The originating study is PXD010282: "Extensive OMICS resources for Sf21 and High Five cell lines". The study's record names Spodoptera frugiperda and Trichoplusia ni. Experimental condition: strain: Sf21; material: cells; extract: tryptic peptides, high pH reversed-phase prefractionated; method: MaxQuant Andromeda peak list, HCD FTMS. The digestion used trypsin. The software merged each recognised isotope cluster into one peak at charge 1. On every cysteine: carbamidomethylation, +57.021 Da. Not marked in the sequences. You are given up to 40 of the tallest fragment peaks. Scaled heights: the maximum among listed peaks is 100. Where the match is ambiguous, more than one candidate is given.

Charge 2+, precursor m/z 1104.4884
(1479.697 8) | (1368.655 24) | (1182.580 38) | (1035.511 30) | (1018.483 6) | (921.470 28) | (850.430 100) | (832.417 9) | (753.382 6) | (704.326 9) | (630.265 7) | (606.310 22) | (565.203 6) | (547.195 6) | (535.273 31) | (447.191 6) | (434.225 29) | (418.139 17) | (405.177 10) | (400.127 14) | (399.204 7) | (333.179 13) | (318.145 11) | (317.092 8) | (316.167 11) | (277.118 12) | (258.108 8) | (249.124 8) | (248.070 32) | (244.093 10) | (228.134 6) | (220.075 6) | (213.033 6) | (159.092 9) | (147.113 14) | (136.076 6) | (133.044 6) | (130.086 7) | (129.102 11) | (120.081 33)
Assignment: SCSTFEQWFNAPFATTGEK
ID confidence: very strong, 99%
Elemental formula: C99H138N24O32S; Calculated monoisotopic mass: 2206.9630 Da; Precursor error: -0.3 ppm; Matched intensity: 86%; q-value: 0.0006; Order not shown by the fragments: S1-C2, S3-Q7, G17-E18
Peak assignments: [(120.081, "Imm-F"), (129.102, "y1-H2O"), (130.086, "y1-NH3"), (133.044, "Imm-C(cam)"), (147.113, "y1"), (159.092, "Imm-W"), (220.075, "a2"), (248.070, "b2"), (249.124, "internal TF"), (258.108, "internal EQ"), (277.118, "internal FE"), (316.167, "internal APF"), (317.092, "b3-H2O"), (333.179, "y3"), (405.177, "internal FEQ"), (418.139, "b4-H2O"), (434.225, "y4"), (535.273, "y5"), (565.203, "b5-H2O"), (606.310, "y6"), (753.382, "y7"), (832.417, "y8-H2O"), (850.430, "y8"), (921.470, "y9"), (1018.483, "y10-NH3"), (1035.511, "y10"), (1182.580, "y11"), (1368.655, "y12"), (1479.697, "y13-NH3")]